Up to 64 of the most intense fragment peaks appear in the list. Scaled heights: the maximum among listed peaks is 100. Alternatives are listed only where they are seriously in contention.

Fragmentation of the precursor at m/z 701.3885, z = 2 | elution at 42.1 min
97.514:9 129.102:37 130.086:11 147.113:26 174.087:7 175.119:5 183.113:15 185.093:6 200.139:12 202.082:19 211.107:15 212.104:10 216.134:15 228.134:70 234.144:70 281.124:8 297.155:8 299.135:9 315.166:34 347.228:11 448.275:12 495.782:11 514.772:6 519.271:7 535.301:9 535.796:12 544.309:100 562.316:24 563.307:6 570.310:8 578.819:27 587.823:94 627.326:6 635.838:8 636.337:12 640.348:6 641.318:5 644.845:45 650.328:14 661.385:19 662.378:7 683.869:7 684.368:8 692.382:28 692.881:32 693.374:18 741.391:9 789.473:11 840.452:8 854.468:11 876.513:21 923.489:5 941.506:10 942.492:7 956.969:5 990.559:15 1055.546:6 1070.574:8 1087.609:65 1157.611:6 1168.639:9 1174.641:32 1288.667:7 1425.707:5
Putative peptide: INSPNSKVNTLSK
Certainty: 0.99
Modified residues: none
Calculated mass: 1400.7623 Da
Precursor mass error: +0.1 ppm
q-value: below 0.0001
From protein: Trifunctional enzyme subunit alpha, mitochondrial (HADHA, P40939)
Species: Homo sapiens
Precursor neutral mass: 1400.762 Da
Residues whose order the peaks leave open: S6-K7
Assignments: 147.113 = y1, 234.144 = y2, 347.228 = y3, 448.275 = y4, 562.316 = y5, 661.385 = y6, 876.513 = y8, 990.559 = y9, 495.782 = y9 2+, 1087.609 = y10, 544.309 = y10 2+, 1174.641 = y11, 587.823 = y11 2+, 644.845 = y12 2+, 228.134 = b2, 315.166 = b3, 741.391 = b7, 840.452 = b8, 1055.546 = b10, 1168.639 = b11, 129.102 = y1-H2O, 130.086 = y1-NH3, 216.134 = y2-H2O, 1070.574 = y10-NH3, 535.301 = y10-H2O 2+, 535.796 = y10-NH3 2+, 1157.611 = y11-NH3, 578.819 = y11-H2O 2+, 635.838 = y12-H2O 2+, 636.337 = y12-NH3 2+, 211.107 = b2-NH3, 297.155 = b3-H2O, 519.271 = b10-H2O 2+, 200.139 = a2, 692.382 = precursor-H2O 2+, 174.087 = NS-CO internal, 185.093 = SP internal, 202.082 = NS internal, 212.104 = PN internal, 281.124 = NSP-H2O internal, 299.135 = NSP internal, 692.881 = precursor-H2O 2+ iso1

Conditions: The study's record names Homo sapiens and Mus musculus. The sample was digested using trypsin. Data acquired on Q Exactive.